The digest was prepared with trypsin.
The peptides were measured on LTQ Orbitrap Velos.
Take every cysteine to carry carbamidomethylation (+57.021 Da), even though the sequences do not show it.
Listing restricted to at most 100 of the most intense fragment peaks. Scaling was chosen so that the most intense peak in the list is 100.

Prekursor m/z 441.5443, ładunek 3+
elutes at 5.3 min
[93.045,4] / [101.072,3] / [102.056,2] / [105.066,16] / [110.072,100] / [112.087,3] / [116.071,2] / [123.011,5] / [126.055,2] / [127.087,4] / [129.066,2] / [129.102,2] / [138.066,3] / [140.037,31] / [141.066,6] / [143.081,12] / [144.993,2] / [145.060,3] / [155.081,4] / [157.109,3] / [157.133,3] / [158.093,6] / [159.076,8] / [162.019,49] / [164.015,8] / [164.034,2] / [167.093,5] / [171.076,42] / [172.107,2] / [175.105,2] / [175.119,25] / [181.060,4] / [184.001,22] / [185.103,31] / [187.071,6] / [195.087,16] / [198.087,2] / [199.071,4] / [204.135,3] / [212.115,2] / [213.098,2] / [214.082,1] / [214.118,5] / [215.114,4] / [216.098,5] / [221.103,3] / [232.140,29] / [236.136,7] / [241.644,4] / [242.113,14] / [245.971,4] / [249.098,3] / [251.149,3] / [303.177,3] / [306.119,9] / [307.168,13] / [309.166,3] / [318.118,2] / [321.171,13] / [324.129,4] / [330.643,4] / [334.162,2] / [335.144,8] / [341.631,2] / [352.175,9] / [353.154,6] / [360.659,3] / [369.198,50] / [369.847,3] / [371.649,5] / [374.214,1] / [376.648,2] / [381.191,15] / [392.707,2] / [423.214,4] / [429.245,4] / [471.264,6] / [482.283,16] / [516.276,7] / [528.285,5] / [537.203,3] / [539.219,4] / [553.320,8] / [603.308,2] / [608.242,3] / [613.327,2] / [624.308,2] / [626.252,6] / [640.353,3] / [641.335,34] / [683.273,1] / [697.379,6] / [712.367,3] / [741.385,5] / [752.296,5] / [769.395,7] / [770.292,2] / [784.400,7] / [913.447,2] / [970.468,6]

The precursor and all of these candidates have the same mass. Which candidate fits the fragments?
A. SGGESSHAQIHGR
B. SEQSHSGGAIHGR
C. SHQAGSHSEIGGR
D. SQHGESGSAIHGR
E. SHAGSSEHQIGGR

(D)

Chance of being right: 0.99
Ion assignments: 110.07 imm. H; 369.20 y3; 185.10 y3++; 232.14 y2; 175.12 y1; 482.28 y4; 195.09 internal HG; 352.18 y3-NH3; 306.12 internal HGE-H2O; 553.32 y5; 335.14 b3-H2O; 159.08 internal SA; 784.40 y8; 187.07 internal GE; 970.47 y10; 626.25 b6; 697.38 y7; 158.09 y1-NH3; 353.15 b3; 141.07 internal SA-H2O; 752.30 b8-H2O; 216.10 b2; 167.09 internal HG-CO; 215.11 y2-NH3; 199.07 b2-NH3; 241.64 y4++; 324.13 internal HGE; 539.22 b5; 640.35 y6; 369.85 y11+++; 112.09 imm. R-NH3; 101.07 imm. Q; 145.06 internal SG; 608.24 b6-H2O; 251.15 internal IH; 157.11 y1-H2O; 102.06 imm. E; 198.09 b2-H2O; 392.71 y8++; 376.65 b8-H2O++; 913.45 y9; 683.27 b7